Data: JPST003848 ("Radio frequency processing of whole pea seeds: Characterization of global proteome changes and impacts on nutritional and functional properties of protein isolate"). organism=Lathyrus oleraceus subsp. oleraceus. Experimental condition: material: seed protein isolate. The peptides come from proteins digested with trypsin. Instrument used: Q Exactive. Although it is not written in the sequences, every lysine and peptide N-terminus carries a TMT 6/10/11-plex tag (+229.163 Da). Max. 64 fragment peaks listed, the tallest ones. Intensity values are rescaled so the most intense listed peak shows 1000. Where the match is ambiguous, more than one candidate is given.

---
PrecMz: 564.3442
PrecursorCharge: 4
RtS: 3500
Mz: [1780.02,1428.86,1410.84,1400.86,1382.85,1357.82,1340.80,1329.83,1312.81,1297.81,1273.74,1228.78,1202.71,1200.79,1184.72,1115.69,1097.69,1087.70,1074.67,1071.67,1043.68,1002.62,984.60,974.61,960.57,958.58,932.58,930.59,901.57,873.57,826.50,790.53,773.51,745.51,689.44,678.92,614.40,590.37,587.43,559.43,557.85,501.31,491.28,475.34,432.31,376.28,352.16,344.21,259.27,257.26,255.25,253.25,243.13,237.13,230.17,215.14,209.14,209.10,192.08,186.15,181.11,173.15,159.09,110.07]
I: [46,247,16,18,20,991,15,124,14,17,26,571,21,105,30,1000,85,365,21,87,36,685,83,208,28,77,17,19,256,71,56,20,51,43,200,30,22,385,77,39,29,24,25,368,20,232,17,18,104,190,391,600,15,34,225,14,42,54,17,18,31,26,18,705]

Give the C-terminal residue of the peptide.
Lysine, i.e. K.

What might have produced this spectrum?
KWQTLIEAHVDVK
Confidence: 0.99

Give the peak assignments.
376.28: y1
475.34: y2
590.37: y3
689.44: y4
826.50: y5
587.43: b1
773.51: b2
901.57: b3
1002.62: b4
1115.69: b5
1228.78: b6
1357.82: b7
1428.86: b8
1780.02: b11
984.60: b4-H2O
1097.69: b5-H2O
1340.80: b7-NH3
1410.84: b8-H2O
559.43: a1
745.51: a2
873.57: a3
974.61: a4
1087.70: a5
1200.79: a6
1329.83: a7
1400.86: a8
181.11: int. AH-CO
209.10: int. AH
209.14: int. HV-CO
215.14: int. TL
237.13: int. HV
243.13: int. IE
352.16: int. HVD
110.07: H immonium
159.09: W immonium
230.17: cleaved tag

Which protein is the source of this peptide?
Small ribosomal subunit protein eS1 (KIW84_046421, A0A9D5AY71, Pisum sativum), residues 153 to 165 (not unique: other genes encoding it, 1).

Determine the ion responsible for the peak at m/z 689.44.
The m/z 689.44 peak is y4, meaning the last 4 residues (VDVK), charge 1+.